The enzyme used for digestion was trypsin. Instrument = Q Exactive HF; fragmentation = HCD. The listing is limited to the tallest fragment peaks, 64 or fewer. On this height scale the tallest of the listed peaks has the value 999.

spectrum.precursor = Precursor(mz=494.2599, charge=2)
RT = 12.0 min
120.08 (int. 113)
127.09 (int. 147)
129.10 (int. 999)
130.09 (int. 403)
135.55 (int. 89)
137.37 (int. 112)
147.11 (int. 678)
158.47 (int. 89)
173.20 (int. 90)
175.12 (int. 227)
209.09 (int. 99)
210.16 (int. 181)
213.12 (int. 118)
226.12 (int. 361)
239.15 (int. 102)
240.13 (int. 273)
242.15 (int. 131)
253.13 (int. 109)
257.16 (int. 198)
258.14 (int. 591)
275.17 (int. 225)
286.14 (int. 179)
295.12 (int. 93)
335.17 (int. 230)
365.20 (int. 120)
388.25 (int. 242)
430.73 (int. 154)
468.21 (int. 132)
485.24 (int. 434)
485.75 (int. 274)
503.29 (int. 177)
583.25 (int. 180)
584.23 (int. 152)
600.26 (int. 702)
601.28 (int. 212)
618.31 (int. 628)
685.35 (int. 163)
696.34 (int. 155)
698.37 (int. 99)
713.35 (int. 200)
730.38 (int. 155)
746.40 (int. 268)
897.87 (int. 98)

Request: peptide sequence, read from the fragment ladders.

Precursor neutral mass is 986.505 Da (m/z 494.2599, charge state 2+).

The y series goes from the C-terminus, and its starting value is water plus a proton (19.018):
y1 147.11: +128.09 = K
y2 275.17: +128.06 = Q
y3 388.25: +113.08 = L/I
y4 503.29: +115.04 = D
y5 618.31: +115.02 = D
y6 746.40: +128.09 = K
MH+ exceeds the last y ion by 241.11, corresponding to residues left unassigned

b series, reading in from the N-terminus, initial value a proton (1.007):
b ion 485.24: +484.23 = residues left unassigned
b ion 600.26: +115.02 = D
b ion 713.35: +113.09 = L/I
End of the b ladder to MH+ - H2O: 256.15 = tentatively K + Q, order unknown

What the steps support is {241.11}KDDLQK; they leave the rest open. Mass does not tell L from I, so L stands for either.

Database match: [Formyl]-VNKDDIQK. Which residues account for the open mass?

Gap 241.11 -> [Formyl]-VN (241.106)
Calculated mass 986.503 Da; observed 986.505 Da.

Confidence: 90%
Peak labels:
| m/z | ion |
|---|---|
| 129.10 | y1-H2O |
| 130.09 | y1-NH3 |
| 147.11 | y1 |
| 242.15 | int(IQ) |
| 257.16 | y2-H2O |
| 258.14 | y2-NH3 |
| 275.17 | y2 |
| 365.20 | y6-NH3++ |
| 388.25 | y3 |
| 430.73 | y7++ |
| 468.21 | b4-NH3 |
| 485.24 | b4 |
| 485.75 | precursor-NH3++ |
| 503.29 | y4 |
| 583.25 | b5-NH3 |
| 600.26 | b5 |
| 601.28 | y5-NH3 |
| 618.31 | y5 |
| 685.35 | a6 |
| 713.35 | b6 |
| 746.40 | y6 |